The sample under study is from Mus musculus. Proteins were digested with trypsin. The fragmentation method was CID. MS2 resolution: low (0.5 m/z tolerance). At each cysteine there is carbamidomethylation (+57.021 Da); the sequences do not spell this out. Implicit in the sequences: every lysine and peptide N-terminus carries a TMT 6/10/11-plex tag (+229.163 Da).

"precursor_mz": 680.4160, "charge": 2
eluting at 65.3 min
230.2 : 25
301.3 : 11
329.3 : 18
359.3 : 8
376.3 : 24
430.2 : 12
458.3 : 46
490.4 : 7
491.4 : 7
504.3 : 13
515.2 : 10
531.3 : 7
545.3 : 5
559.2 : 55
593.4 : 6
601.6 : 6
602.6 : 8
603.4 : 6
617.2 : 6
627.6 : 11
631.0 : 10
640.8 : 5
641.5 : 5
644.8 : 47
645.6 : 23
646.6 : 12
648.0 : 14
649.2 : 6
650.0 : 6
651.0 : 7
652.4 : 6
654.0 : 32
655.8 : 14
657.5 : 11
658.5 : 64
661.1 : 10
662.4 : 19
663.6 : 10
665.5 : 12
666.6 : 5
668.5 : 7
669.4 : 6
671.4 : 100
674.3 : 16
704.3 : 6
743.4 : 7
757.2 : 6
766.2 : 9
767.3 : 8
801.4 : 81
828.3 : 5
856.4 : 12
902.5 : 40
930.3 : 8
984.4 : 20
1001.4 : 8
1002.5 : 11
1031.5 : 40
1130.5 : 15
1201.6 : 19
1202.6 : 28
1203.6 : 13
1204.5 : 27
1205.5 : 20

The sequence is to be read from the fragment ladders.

From precursor m/z 680.4160 and charge 2+, the neutral mass comes to 1358.817 Da.

Series: y; read from: C-terminus; start: water plus a proton (19.018):
y1 376.3: +357.3 = K(+229.16)
y2 504.3: +128.0 = Q
y3 617.2: +112.9 = L/I
y4 704.3: +87.1 = S
y5 801.4: +97.1 = P
y6 902.5: +101.1 = T
y7 1031.5: +129.0 = E
Delta mass, final y ion to intact peptide (MH+): 328.3 = V with the terminal +229.16

Starting from a proton (1.007), the b series reads from the N-terminus:
b2 458.3: +457.3 = a gap (could be D + L/I, or E + V, or M + P, or N + N, after taking off the terminal +229.16, in either order)
b3 559.2: +100.9 = T
b5 743.4: +184.2 = a gap (could be A + L/I, or P + S, in either order)
b6 856.4: +113.0 = L/I
b7 984.4: +128.0 = Q
Difference between MH+ less water and the last b ion: 357.4 = K(+229.16)

For the matched peptide, VETPSLQK, the calculated mass is 1358.818 Da. Telling L from I takes more than these masses.

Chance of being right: 99%
Explained peaks:
- 671.4: parent-18(2+)
- 801.4: y5
- 559.2: b3
- 458.3: b2
- 902.5: y6
- 1031.5: y7
- 376.3: y1
- 984.4: b7
- 504.3: y2
- 430.2: a2
- 856.4: b6
- 301.3: a1
- 359.3: y1-17
- 531.3: a3
- 743.4: b5
- 617.2: y3
- 704.3: y4